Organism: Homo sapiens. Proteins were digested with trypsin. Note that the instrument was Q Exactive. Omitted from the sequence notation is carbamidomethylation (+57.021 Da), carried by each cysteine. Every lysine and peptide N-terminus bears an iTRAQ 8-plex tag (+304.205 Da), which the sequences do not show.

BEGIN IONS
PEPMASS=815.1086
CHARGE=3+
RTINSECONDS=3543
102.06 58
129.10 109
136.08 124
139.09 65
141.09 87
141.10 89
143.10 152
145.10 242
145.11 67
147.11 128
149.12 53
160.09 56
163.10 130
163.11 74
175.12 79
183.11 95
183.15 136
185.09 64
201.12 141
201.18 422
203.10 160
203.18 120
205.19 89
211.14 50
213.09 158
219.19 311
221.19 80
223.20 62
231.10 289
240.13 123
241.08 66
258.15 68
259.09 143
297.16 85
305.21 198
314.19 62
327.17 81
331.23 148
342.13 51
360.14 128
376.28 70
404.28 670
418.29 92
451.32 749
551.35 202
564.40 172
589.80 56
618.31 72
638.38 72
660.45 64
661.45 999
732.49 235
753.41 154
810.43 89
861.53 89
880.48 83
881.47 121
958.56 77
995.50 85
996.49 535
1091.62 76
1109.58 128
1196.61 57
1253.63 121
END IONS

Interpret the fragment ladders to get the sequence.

For the precursor at m/z 815.1086 in charge state 3+, the neutral mass is 2442.304 Da.

From a start of water plus a proton (19.018), the y ions read from the C-terminal end:
y1 451.32: +432.30 = K(+304.21)
y2 564.40: +113.08 = L/I
y3 661.45: +97.05 = P
y4 732.49: +71.04 = A
y5 861.53: +129.04 = E
y7 1091.62: +230.09 = possibly E + T, or M + V (order not shown)
Gap from the last y ion to MH+: 1351.69 = a stretch that the mass alone does not identify

The b ions, taken from the N-terminus, build up from a proton (1.007):
b1 404.28: +403.27 = V with the terminal +304.21
b2 551.35: +147.07 = F
b3 638.38: +87.03 = S
b4 753.41: +115.03 = maybe D
b5 810.43: +57.02 = G
b6 881.47: +71.04 = A
b7 996.49: +115.02 = D
b8 1109.58: +113.09 = L/I
b9 1196.61: +87.03 = S
b10 1253.63: +57.02 = G

Between the cleavages of b 1253.63 and y 1091.62, by the precursor mass: 99.07 = V

These steps get as far as VFS<115.03>GADLSGV<230.09>EAPLK, leaving the gaps open. L is written for L/I.

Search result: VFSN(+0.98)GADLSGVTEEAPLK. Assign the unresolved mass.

115.03: N(+0.98), 115.027 by calculation
230.09: TE, 230.090 by calculation
The peptide's calculated mass is 2442.310 Da.

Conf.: 0.99
Fragment assignments: 102.06 (Imm-E), 183.11 (int LS-18), 183.15 (int PL-28), 201.12 (int LS), 203.10 (int TE-28), 211.14 (int PL), 213.09 (int TE-18), 231.10 (int TE), 240.13 (int LSG-18), 241.08 (int EE-18), 258.15 (int LSG), 259.09 (int EE), 305.21 (intact tag), 331.23 (y3^2), 342.13 (int TEE-18), 360.14 (int TEE), 376.28 (a1), 404.28 (b1), 451.32 (y1), 551.35 (b2), 564.40 (y2), 638.38 (b3), 661.45 (y3), 732.49 (y4), 753.41 (b4), 810.43 (b5), 861.53 (y5), 881.47 (b6), 996.49 (b7), 1091.62 (y7), 1109.58 (b8), 1196.61 (b9), 1253.63 (b10)